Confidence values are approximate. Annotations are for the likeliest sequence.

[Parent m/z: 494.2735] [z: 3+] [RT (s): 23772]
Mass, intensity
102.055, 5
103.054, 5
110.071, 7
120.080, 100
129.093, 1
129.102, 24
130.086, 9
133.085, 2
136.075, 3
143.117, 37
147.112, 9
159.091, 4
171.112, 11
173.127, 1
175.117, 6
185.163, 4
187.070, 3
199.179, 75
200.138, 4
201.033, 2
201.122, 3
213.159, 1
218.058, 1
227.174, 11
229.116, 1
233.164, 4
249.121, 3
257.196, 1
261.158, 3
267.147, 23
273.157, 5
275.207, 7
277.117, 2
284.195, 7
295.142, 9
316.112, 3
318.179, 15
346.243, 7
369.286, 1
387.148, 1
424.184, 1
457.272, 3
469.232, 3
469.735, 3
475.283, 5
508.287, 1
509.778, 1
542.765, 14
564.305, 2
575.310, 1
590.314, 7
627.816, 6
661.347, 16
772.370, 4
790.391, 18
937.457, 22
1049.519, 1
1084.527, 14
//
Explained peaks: {"102.055": "E immonium", "120.080": "F immonium", "129.102": "y(1)-H2O+", "130.086": "y(1)-NH3+", "143.117": "int(IG-CO)", "147.112": "y(1)+", "171.112": "int(IG)", "187.070": "int(AD)", "199.179": "a(2)+", "200.138": "int(AK)", "227.174": "b(2)+", "233.164": "int(IF-CO)", "249.121": "int(FE-CO)", "257.196": "y(2)-H2O+", "261.158": "int(IF)", "267.147": "int(FF-CO)", "275.207": "y(2)+", "277.117": "int(FE)", "284.195": "b(3)+", "295.142": "int(FF)", "316.112": "int(EAD)", "318.179": "int(GIF)", "346.243": "y(3)+", "387.148": "int(ADEA)", "424.184": "int(FFE)", "457.272": "y(4)-H2O+", "469.232": "y(8)++", "469.735": "y(8)++ iso1", "475.283": "y(4)+", "542.765": "y(9)++", "590.314": "y(5)+", "627.816": "y(11)++", "661.347": "y(6)+", "790.391": "y(7)+", "937.457": "y(8)+", "1084.527": "y(9)+"}
Match: LIGIFFEADEAKK - confident, 99%
Mods: none
Formula: C70H109N15O20
Bonds covered: 11 of 12
Protein: Uncharacterized protein (TRIADDRAFT_63899, B3RW73)
Observed mass: 1479.799 Da
Residues the ladder does not order: none

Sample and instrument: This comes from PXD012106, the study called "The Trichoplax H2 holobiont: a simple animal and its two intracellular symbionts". Sample source (organism): Trichoplax sp. H2. Recorded for this sample: material: whole animals. Protease for the digest: trypsin. The fragmentation method was HCD, and the measurements were made on Q Exactive.